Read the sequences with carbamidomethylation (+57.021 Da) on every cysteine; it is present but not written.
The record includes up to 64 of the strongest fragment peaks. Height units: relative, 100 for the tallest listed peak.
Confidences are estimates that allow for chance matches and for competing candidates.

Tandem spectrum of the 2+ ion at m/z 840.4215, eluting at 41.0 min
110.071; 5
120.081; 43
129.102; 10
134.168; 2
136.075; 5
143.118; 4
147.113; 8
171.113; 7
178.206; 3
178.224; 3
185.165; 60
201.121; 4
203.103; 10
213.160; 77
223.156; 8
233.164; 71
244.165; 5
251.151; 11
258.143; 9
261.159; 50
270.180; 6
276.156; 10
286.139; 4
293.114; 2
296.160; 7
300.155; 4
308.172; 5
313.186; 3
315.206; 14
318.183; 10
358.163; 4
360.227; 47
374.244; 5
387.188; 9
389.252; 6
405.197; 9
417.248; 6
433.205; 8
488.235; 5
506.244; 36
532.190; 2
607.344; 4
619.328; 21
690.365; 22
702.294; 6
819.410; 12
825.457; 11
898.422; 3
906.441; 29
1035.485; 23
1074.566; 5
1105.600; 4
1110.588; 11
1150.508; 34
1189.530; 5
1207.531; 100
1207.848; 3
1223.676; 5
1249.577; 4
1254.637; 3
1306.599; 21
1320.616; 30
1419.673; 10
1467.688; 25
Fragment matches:
mz,ion
120.081,immonium F
129.102,y1-H2O
143.118,int. LG-CO
147.113,y1
171.113,int. LG
233.164,a2
258.143,y2-H2O
261.159,b2
270.180,int. LGV
276.156,y2
318.183,int. FLG
374.244,b3
387.188,y3-H2O
405.197,y3
417.248,int. FLGV
488.235,y4-H2O
506.244,y4
619.328,y5
690.365,y6
819.410,y7
906.441,y8
1035.485,y9
1150.508,y10
1249.577,y11
1306.599,y12
1419.673,y13
Candidates, best first:
- IFLGVDESEALTEEK (99%)
PTMs: none | Monoisotopic mass: 1678.8301 Da | Explained intensity: 48% | Cleavages seen: 13 of 14

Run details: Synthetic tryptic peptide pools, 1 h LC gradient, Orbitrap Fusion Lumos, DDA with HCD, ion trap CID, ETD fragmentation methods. Conditions of this sample: run type: standard; material: synthetic tryptic peptide pool. Fragmented by HCD. Origin: chemical peptide synthesis.